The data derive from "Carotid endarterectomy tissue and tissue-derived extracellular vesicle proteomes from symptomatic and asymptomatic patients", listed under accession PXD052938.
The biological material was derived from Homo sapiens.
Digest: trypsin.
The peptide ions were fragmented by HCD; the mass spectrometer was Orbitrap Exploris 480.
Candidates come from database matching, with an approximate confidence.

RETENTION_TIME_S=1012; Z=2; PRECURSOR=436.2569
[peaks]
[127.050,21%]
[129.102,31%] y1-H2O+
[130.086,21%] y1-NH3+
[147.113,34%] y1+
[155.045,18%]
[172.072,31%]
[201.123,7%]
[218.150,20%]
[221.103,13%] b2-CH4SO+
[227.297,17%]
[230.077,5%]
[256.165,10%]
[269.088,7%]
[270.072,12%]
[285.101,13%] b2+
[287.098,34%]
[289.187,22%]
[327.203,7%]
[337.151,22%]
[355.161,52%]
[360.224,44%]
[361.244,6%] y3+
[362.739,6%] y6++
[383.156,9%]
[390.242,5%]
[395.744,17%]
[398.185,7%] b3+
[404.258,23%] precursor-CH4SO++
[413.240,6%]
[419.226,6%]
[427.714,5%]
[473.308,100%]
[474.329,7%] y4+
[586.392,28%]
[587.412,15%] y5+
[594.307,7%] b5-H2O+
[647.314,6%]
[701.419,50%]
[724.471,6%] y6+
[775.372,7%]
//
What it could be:
  M[Oxidation]HLLTLK (confidence 99%)
PTMs: oxidation on M1 | Molecular formula: C39H70N10O10S | Monoisotopic mass: 870.4997 Da | Precursor mass error: -0.5 ppm | Cleavages seen: 5 of 6 | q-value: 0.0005 | Species: Homo sapiens | Residues whose order the peaks leave open: T5-L6